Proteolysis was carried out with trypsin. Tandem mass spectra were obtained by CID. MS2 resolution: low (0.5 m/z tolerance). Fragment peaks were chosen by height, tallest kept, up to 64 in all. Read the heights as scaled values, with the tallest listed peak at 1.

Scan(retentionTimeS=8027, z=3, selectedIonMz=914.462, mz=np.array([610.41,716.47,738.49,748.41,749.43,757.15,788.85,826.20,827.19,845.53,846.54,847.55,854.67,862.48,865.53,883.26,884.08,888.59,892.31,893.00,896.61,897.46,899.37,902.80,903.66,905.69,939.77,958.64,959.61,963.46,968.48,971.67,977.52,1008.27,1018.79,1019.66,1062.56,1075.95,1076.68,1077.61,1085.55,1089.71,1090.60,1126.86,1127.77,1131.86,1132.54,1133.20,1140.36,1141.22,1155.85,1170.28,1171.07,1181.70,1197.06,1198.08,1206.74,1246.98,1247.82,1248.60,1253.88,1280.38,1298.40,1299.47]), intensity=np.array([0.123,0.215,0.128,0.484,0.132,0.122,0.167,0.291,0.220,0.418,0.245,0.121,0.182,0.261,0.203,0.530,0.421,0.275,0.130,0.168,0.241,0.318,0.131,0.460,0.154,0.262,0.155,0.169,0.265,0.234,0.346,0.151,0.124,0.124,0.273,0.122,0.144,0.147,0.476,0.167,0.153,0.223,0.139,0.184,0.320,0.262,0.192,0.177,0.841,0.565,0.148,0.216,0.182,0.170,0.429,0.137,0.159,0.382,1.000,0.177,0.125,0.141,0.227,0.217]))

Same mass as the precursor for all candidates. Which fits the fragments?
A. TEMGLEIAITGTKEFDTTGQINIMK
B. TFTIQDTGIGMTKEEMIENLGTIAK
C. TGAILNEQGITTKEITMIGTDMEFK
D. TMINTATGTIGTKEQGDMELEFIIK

Option B: TFTIQDTGIGMTKEEMIENLGTIAK.

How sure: 99%
Peak annotations:
716.47	y7
738.49	y13^2
788.85	y14^2
845.53	y8
846.54	y8+i
854.67	y15^2
883.26	y16^2
939.77	y17^2
958.64	y9
968.48	y18^2
977.52	b9
1018.79	y19^2
1075.95	y20^2
1089.71	y10
1090.60	y10+i
1140.36	y21^2
1155.85	b21^2
1197.06	y22^2 or b22-18^2
1246.98	y23^2
1298.40	b24^2